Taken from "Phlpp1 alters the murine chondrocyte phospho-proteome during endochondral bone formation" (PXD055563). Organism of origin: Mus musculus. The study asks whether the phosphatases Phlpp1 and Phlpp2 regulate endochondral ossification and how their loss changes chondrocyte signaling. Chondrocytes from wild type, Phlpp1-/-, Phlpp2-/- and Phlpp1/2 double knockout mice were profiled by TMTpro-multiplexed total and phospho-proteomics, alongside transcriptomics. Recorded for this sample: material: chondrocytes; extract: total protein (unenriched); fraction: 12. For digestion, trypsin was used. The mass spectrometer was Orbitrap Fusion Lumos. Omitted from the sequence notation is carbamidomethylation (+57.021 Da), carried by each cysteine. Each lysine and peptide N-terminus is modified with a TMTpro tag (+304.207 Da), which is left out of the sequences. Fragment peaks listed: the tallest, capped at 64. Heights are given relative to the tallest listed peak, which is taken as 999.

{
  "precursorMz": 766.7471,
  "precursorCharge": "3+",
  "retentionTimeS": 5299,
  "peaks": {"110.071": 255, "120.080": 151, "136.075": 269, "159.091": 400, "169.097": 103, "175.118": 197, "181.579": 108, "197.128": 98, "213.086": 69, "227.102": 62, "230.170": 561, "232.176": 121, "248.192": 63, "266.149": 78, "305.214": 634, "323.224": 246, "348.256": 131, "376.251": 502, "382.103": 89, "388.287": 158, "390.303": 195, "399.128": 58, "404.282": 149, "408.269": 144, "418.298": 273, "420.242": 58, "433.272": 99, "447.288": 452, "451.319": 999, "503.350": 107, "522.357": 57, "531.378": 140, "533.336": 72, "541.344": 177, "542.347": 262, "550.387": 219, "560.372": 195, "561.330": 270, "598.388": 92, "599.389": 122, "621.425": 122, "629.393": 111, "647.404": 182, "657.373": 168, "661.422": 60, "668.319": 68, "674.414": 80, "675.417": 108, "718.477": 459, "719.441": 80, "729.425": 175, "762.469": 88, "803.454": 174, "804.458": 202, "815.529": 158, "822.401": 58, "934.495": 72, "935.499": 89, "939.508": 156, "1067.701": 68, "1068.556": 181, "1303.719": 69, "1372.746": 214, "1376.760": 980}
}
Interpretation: AAISYEEWNDPPAVK - very high
Modified residues: only the fixed ones; Formula: C93[13C]14H162N20[15N]4O31; Calculated monoisotopic mass: 2297.2189 Da; Error: +0.3 ppm; Explained intensity: 43%; Cleavages seen: 11 of 14; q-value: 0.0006; Organism: Mus musculus; Specificity: one end was not made by the enzyme
Assignments:
136.08  Y immonium
159.09  W immonium
266.15  internal PPA
305.21  tag ion
348.26  a1
376.25  b1
408.27  y5 2+
447.29  b2
451.32  y1
550.39  y2
560.37  b3
621.43  y3
629.39  b4-H2O
647.40  b4
718.48  y4
815.53  y5
939.51  b6
1068.56  b7